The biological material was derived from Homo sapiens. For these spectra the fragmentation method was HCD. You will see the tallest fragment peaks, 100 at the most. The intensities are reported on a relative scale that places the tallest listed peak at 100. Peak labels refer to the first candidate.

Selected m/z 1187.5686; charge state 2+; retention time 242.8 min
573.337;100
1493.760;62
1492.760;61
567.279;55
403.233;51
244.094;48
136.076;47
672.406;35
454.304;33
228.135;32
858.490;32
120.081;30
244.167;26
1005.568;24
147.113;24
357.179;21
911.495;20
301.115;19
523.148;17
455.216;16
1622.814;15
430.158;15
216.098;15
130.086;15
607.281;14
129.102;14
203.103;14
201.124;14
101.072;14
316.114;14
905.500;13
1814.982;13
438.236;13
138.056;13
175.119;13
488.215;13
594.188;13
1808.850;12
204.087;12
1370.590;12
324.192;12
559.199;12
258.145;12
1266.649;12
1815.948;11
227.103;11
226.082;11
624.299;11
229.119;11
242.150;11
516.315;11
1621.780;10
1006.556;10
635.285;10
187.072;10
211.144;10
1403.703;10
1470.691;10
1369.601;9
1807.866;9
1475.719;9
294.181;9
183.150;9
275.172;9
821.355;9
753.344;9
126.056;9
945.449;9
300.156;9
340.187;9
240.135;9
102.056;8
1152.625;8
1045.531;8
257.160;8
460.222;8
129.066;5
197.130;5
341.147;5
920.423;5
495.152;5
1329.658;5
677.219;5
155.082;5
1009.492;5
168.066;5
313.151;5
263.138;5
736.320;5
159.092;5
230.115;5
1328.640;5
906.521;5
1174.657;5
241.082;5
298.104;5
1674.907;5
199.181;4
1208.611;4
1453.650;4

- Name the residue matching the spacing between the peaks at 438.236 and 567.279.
  That is a gap of 129.043, so it matches glutamate (E) (residue mass 129.043).

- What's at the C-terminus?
  Lysine, K.

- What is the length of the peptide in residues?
  Residue count: 21.

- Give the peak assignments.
  101.07  Imm-Q
102.06  Imm-E
120.08  Imm-F
129.10  y1-H2O
130.09  y1-NH3
147.11  y1
159.09  Imm-W
228.14  int GIG
242.15  int IGA
257.16  y2-H2O
258.15  y2-NH3
275.17  y2
298.10  int EGE-H2O
301.12  int NEG
316.11  int EGE
324.19  b3
341.15  int PEN
357.18  int INE
403.23  y4
430.16  int NEGE
438.24  b4
488.22  int PENF
516.32  y5
567.28  b5
573.34  y6
607.28  b6-NH3
624.30  b6
635.29  int PENFF
672.41  y7
736.32  b7-NH3
753.34  b7
858.49  y8
1152.63  y10
1369.60  b12
1492.76  y13
1493.76  y13 13C
1807.87  y16

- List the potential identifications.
  (pyro)-QVINEGEEPENFFWVGIGAQK (0.99)

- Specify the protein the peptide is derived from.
  Protein flightless-1 homolog (FLII, Q13045), residues 1132 to 1152.

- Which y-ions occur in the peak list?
  y1, y2, y4, y5, y6, y7, y8, y10, y13 and y16.